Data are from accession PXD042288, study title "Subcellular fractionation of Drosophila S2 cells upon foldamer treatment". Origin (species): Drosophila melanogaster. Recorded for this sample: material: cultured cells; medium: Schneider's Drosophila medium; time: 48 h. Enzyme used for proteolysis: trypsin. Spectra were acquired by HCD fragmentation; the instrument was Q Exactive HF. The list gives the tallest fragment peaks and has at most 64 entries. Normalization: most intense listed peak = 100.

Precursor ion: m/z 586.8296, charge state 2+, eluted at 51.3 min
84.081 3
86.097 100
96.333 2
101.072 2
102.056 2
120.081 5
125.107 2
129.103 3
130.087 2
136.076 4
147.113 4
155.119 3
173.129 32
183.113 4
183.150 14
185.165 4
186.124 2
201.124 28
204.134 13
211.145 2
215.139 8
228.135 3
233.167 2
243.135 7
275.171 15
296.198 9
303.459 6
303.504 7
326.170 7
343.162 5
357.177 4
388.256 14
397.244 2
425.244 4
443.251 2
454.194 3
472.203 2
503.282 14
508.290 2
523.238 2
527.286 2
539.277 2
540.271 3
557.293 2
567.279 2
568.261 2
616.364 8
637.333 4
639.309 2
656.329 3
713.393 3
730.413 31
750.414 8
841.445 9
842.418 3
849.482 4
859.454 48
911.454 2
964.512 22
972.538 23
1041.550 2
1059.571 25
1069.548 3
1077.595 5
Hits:
  LSIENLDLAGK | 99%
Modified residues: none
Calculated mass: 1171.6449 Da
Mass error: -0.2 ppm
Matched intensity: 76%
From protein: Phosphoglycerate kinase (Pgk, Q01604)
Position in protein: 6-16
Taxon: Drosophila melanogaster
Residues the ladder does not order: none
Fragment matches:
84.081  immonium K-NH3
86.097  immonium L/I
102.056  immonium E
129.103  y1-H2O
130.087  y1-NH3
147.113  y1
173.129  a2
183.113  b2-H2O
186.124  y2-H2O
201.124  b2
204.134  y2
215.139  internal IE-CO
228.135  internal NL
243.135  internal IE
275.171  y3
296.198  b3-H2O
343.162  internal NLD
357.177  internal IEN
388.256  y4
425.244  b4-H2O
443.251  b4
472.203  internal ENLD
503.282  y5
540.271  b5-NH3
557.293  b5
616.364  y6
730.413  y7
841.445  y8-H2O
859.454  y8
972.538  y9
1041.550  y10-H2O
1059.571  y10